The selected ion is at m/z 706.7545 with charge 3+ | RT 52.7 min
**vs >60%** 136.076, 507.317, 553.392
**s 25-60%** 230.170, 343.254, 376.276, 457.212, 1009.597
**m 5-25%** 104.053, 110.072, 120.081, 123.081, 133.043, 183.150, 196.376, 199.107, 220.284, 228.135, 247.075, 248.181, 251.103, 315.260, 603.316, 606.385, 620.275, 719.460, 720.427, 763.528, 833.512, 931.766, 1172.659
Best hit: [+229.1629]-IPIPLMDYILNVMK[+229.1629]
Confidence: 99%
Error: +0.9 ppm
Share of listed intensity explained: 83%
Bonds covered: 10 of 13
Protein: E3 ubiquitin-protein ligase HUWE1 (HUWE1, Q7Z6Z7)
Organism: Homo sapiens
Precursor neutral mass: 2117.242 Da
Fragment annotation:
mz,ion
104.053,M immonium
136.076,Y immonium
228.135,internal LN
230.170,tag ion
247.075,internal MD
315.260,a1
343.254,b1
376.276,y1
457.212,internal PLMD
507.317,y2
553.392,b3
606.385,y3
620.275,internal PLMDY
720.427,y4
763.528,b5
833.512,y5
1009.597,b7
1172.659,b8

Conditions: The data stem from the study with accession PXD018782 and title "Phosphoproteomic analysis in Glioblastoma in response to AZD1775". Taxon: Homo sapiens. Protease: trypsin. The peptide ions were fragmented by HCD.